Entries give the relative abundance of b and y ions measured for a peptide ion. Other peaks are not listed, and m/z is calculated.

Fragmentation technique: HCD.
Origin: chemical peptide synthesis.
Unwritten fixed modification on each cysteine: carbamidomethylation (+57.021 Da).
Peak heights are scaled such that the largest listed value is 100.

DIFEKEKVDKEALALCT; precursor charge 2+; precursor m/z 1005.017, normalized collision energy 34
- 120.066:2 y1
- 229.118:64 b2
- 280.096:100 y2
- 376.187:37 b3
- 393.180:12 y3
- 464.217:3 y4
- 505.229:19 b4
- 577.301:3 y5
- 616.830:3 b10^2
- 624.337:2 y11^2
- 633.324:5 b5
- 648.339:2 y6
- 681.351:8 b11^2
- 716.870:18 b12^2
- 752.906:6 y13^2
- 762.367:23 b6
- 773.412:20 b13^2
- 808.930:24 b14^2
- 817.427:1 y14^2
- 865.472:15 b15^2
- 890.462:7 b7
- 905.476:3 y8
- 945.487:9 b16^2
- 989.530:9 b8
- 1020.503:3 y9
- 1104.557:9 b9
- 1119.571:2 y10
- 1232.652:2 b10
- 1247.666:2 y11
- 1361.695:2 b11
- 1376.709:1 y12
- 1432.732:2 b12

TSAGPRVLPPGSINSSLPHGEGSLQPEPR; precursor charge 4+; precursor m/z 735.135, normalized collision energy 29
- 175.119:3 y1
- 189.087:14 b2
- 249.637:5 y4^2
- 260.124:1 b3
- 272.172:34 y2
- 285.653:3 b6^2
- 317.146:2 b4
- 335.188:9 b7^2
- 391.730:16 b8^2
- 401.214:1 y3
- 440.256:38 b9^2
- 488.782:8 b10^2
- 498.267:37 y4
- 517.293:9 b11^2
- 560.809:21 b12^2
- 570.299:5 b6
- 603.797:6 y11^2
- 617.351:4 b13^2
- 626.326:9 y5
- 652.323:41 y12^2
- 669.368:13 b7
- 674.373:3 b14^2
- 687.012:8 y20^3
- 708.865:5 y13^2
- 717.889:4 b15^2
- 719.363:68 y21^3
- 739.410:2 y6
- 752.381:11 y14^2
- 782.452:100 b8
- 795.897:21 y15^2
- 826.442:4 y7
- 852.919:53 y16^2
- 874.465:3 y25^3
- 879.505:2 b9
- 883.463:9 y8
- 893.472:3 y26^3
- 909.461:7 y17^2
- 917.151:8 y27^3
- 946.161:2 y28^3
- 952.977:4 y18^2
- 981.487:11 y19^2
- 1012.506:4 y9
- 1030.014:26 y20^2
- 1033.579:6 b11
- 1069.527:14 y10
- 1078.540:12 y21^2
- 1100.061:1 b23^2
- 1120.611:16 b12
- 1156.603:1 b24^2
- 1206.586:3 y11
- 1233.695:3 b13
- 1303.639:18 y12
- 1416.723:1 y13

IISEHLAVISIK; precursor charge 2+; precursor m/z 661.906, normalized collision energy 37
- 147.113:100 y1
- 227.175:44 b2
- 260.197:32 y2
- 314.207:6 b3
- 347.229:55 y3
- 440.784:50 y8^2
- 460.313:32 y4
- 548.822:17 y10^2
- 559.381:19 y5
- 580.309:33 b5
- 605.364:21 y11^2
- 630.419:62 y6
- 693.393:33 b6
- 743.503:46 y7
- 764.430:59 b7
- 863.499:67 b8
- 880.561:27 y8
- 976.583:14 b9
- 1009.604:7 y9
- 1063.615:6 b10
- 1096.636:54 y10

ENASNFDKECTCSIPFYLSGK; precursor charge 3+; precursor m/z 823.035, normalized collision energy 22
- 204.134:2 y2
- 244.093:9 b2
- 291.166:6 y3
- 315.130:5 b3
- 402.162:2 b4
- 404.250:3 y4
- 406.221:22 y7^2
- 462.763:3 y8^2
- 516.205:2 b5
- 567.314:3 y5
- 586.294:3 y10^2
- 648.762:2 b11^2
- 663.273:3 b6
- 714.382:2 y6
- 728.777:3 b12^2
- 772.293:5 b13^2
- 781.355:5 y13^2
- 811.435:100 y7
- 828.835:2 b14^2
- 845.402:3 y14^2
- 902.916:5 y15^2
- 924.519:5 y8
- 976.450:5 y16^2
- 1011.551:9 y9
- 1033.472:5 y17^2
- 1076.988:5 y18^2
- 1112.506:3 y19^2
- 1171.582:4 y10
- 1272.629:2 y11

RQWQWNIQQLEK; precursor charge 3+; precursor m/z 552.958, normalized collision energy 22
- 147.113:18 y1
- 236.127:3 b3^2
- 259.153:2 y4^2
- 276.155:15 y2
- 285.167:15 b2
- 300.156:25 b4^2
- 323.182:7 y5^2
- 379.724:14 y6^2
- 389.239:11 y3
- 393.196:24 b5^2
- 436.745:10 y7^2
- 450.217:32 b6^2
- 471.246:23 b3
- 506.759:33 b7^2
- 517.298:28 y4
- 529.785:14 y8^2
- 570.789:4 b8^2
- 593.814:2 y9^2
- 599.305:100 b4
- 634.818:7 b9^2
- 645.357:72 y5
- 686.854:2 y10^2
- 691.360:5 b10^2
- 755.881:6 b11^2
- 758.441:41 y6
- 785.384:16 b5
- 872.484:46 y7
- 899.427:23 b6
- 1012.511:5 b7
- 1058.563:12 y8
- 1140.570:1 b8
- 1268.628:1 b9

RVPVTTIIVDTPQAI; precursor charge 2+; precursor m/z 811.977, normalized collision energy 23
- 132.102:1 y1
- 203.139:5 y2
- 256.177:9 b2
- 331.198:2 y3
- 428.250:100 y4
- 440.784:5 b8^2
- 452.298:8 b4
- 490.319:5 b9^2
- 529.298:17 y5
- 547.832:7 b10^2
- 553.346:3 b5
- 598.356:24 b11^2
- 644.325:14 y6
- 646.882:3 b12^2
- 654.393:5 b6
- 710.912:28 b13^2
- 743.393:18 y7
- 746.430:77 b14^2
- 767.477:27 b7
- 856.477:12 y8
- 880.561:37 b8
- 969.562:2 y9
- 979.630:46 b9
- 1094.657:23 b10
- 1171.657:1 y11
- 1195.704:91 b11
- 1367.778:4 y13
- 1420.816:3 b13

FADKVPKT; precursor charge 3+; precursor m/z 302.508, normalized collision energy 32
- 120.066:44 y1
- 173.110:9 y3^2
- 219.113:17 b2
- 248.160:56 y2
- 286.692:5 y5^2
- 334.140:11 b3
- 344.205:7 y6^2
- 345.213:100 y3
- 379.724:3 y7^2
- 444.282:15 y4
- 561.303:3 b5
- 572.377:3 y5
- 687.404:2 y6

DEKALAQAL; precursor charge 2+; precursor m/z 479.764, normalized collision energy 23
- 132.102:71 y1
- 203.139:97 y2
- 245.077:17 b2
- 314.669:4 b6^2
- 331.198:10 y3
- 373.172:4 b3
- 378.698:86 b7^2
- 402.235:16 y4
- 414.217:54 b8^2
- 444.209:12 b4
- 515.319:2 y5
- 557.293:36 b5
- 586.356:2 y6
- 628.330:42 b6
- 714.451:17 y7
- 756.389:100 b7
- 827.426:73 b8

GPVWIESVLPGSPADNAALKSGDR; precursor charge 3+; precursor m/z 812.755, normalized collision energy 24
- 155.081:7 b2
- 175.119:3 y1
- 254.150:8 b3
- 347.167:1 y3
- 373.711:1 y7^2
- 434.199:2 y4
- 440.229:14 b4
- 466.251:2 y9^2
- 523.765:1 y10^2
- 553.313:16 b5
- 562.294:2 y5
- 607.810:8 y12^2
- 651.326:3 y13^2
- 675.378:1 y6
- 679.837:3 y14^2
- 682.356:8 b6
- 728.363:100 y15^2
- 746.416:1 y7
- 769.388:4 b7
- 784.905:51 y16^2
- 817.453:1 y8
- 834.439:8 y17^2
- 868.456:7 b8
- 877.955:17 y18^2
- 931.496:4 y9
- 942.477:30 y19^2
- 981.540:7 b9
- 999.019:17 y20^2
- 1046.522:2 y10
- 1092.058:8 y21^2
- 1141.592:1 y22^2
- 1214.612:4 y12
- 1358.666:1 y14
- 1455.719:6 y15

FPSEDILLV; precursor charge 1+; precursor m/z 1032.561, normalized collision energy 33
- 231.170:4 y2
- 245.128:18 b2
- 332.160:14 b3
- 461.203:15 b4
- 576.230:100 b5
- 689.314:53 b6
- 802.398:28 b7
- 915.482:4 b8